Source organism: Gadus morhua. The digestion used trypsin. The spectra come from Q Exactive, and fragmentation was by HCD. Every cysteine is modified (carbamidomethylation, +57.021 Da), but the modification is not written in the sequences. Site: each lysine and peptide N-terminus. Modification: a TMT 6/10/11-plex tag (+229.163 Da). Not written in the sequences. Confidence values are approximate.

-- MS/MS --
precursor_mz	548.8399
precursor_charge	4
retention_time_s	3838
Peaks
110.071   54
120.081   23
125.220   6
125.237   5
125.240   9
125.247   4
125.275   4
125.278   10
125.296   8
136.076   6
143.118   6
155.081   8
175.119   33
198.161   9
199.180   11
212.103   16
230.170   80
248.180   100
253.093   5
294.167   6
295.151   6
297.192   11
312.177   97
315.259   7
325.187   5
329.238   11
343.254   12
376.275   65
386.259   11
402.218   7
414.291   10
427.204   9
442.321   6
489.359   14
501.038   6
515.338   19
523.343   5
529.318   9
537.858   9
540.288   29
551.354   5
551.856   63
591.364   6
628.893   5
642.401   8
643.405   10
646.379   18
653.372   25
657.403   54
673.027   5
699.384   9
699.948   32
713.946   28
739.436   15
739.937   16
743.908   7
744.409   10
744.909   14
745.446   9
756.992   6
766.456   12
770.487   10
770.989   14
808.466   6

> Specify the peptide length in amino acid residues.
Length: 16 residues.

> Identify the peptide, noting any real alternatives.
{"IATMVKPGGILIIDHR": 0.99}

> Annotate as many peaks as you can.
y1 +R 175.119
y2 +H 312.177
y3 +D 427.204
y4 +I 540.288
y5 +I 653.372
y6 +L 766.456
b1 +I 343.254
b2 +A 414.291
b3 +T 515.338
b4 +M 646.379
b5 +V 745.446
b6(2+) +K 551.856
b8(2+) +PG 628.893
b9(2+) +G 657.403
b10(2+) +I 713.946
b11(2+) +L 770.487
y2-18 294.167
y2-17 295.151
a1 315.259
int PG 155.081
int PGG 212.103
int DH 253.093
int PGGI 325.187
int PGGILI 551.354
imm(H) 110.071
cleaved tag 230.170
b11(2+) 13C 770.989

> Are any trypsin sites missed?
No missed cleavages.

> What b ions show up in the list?
b1, b2, b3, b4, b5, b6, b8, b9, b10 and b11.

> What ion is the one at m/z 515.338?
The ion observed at m/z 515.338 is b3. It represents the first 3 residues (IAT), charge 1+.